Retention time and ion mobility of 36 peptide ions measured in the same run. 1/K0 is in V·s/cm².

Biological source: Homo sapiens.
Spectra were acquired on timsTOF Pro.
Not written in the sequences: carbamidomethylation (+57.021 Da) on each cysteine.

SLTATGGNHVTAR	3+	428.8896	18.3	0.786
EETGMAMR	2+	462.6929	20.7	0.804
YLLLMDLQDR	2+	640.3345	77.1	0.962
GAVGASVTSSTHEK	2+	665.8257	16.4	1.000
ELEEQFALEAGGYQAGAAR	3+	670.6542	62.2	0.941
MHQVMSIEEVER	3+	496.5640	41.3	0.768
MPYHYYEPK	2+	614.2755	30.8	0.945
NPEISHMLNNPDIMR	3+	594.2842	56.2	0.886
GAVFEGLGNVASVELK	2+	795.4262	75.7	1.059
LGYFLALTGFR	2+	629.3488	88.5	0.930
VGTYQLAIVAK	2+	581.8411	52.2	0.930
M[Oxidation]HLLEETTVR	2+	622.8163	30.3	0.940
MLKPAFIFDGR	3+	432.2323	60.6	0.795
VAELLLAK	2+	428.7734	47.0	0.789
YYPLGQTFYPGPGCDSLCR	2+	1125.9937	71.7	1.218
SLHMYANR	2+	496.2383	18.4	0.847
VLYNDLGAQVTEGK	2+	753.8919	51.0	1.008
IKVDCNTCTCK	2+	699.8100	18.3	0.970
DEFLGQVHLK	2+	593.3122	50.8	0.944
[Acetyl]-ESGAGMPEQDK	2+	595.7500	22.4	0.880
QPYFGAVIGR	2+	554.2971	53.4	0.902
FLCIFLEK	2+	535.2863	73.5	0.874
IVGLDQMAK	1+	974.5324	45.3	1.281
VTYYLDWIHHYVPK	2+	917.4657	70.4	1.205
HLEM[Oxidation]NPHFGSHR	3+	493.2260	14.3	0.785
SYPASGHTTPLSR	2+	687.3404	25.2	0.967
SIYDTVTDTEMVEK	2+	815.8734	58.8	1.070
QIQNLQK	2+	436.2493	33.1	0.807
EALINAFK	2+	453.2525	50.0	0.820
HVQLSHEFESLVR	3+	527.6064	48.1	0.840
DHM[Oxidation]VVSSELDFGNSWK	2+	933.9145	60.4	1.116
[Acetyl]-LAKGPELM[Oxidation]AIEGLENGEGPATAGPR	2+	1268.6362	84.8	1.284
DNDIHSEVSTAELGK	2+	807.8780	39.2	1.042
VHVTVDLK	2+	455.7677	31.2	0.843
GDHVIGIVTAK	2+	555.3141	33.6	0.879
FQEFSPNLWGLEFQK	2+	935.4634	89.3	1.095